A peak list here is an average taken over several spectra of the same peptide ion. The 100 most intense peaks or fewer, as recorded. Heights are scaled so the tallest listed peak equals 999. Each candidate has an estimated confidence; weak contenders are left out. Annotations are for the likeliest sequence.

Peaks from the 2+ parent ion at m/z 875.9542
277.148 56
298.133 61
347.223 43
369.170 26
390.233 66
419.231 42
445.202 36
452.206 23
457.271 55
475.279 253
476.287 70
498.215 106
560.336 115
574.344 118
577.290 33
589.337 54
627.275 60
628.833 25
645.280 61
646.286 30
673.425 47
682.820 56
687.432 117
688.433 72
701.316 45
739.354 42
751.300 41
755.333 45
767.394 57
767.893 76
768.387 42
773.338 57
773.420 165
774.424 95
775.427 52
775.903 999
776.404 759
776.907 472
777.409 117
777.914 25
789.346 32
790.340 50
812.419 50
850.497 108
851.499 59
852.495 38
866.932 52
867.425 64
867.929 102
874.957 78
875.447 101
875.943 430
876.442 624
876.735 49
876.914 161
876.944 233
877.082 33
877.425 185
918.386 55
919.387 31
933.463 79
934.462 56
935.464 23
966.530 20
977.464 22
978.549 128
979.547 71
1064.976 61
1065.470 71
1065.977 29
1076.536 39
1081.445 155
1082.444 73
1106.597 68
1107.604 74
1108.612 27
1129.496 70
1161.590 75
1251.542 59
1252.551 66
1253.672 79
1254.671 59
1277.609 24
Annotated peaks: 277.148 (internal YL) | 298.133 (b3) | 347.223 (y3) | 369.170 (b4) | 445.202 (internal PAEF) | 457.271 (y4-H2O) | 475.279 (y4) | 476.287 (y4 M+1) | 498.215 (b5) | 574.344 (y5) | 627.275 (b6-H2O) | 645.280 (b6) | 646.286 (b6 M+1) | 687.432 (y6) | 688.433 (y6 M+1) | 701.316 (internal PAEFQQ) | 755.333 (b7-H2O) | 767.394 (y13-NH3 2+) | 767.893 (y13-NH3 2+ M+1) | 768.387 (y13-NH3 2+ M+2) | 773.338 (b7) | 775.903 (y13 2+) | 776.404 (y13 2+ M+1) | 776.907 (y13 2+ M+2) | 777.409 (y13 2+ M+3) | 850.497 (y7) | 851.499 (y7 M+1) | 852.495 (y7 M+2) | 866.932 (precursor-H2O 2+) | 867.425 (precursor-NH3 2+) | 867.929 (precursor-NH3 2+ M+1) | 875.943 (precursor 2+) | 876.442 (precursor 2+ M+1) | 876.944 (precursor 2+ M+2) | 978.549 (y8) | 979.547 (y8 M+1) | 1106.597 (y9) | 1107.604 (y9 M+1) | 1108.612 (y9 M+2) | 1253.672 (y10) | 1254.671 (y10 M+1)
Peptide call: EAPAEFQQYLVQVTK, 99%
Modified residues: none
Intensity explained: 70%
Backbone bonds with an ion: 11 of 14
Stretches of unproven order: E1-A2, V13-K15

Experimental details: Source organism: Zea mays. The experiment used CID for fragmentation.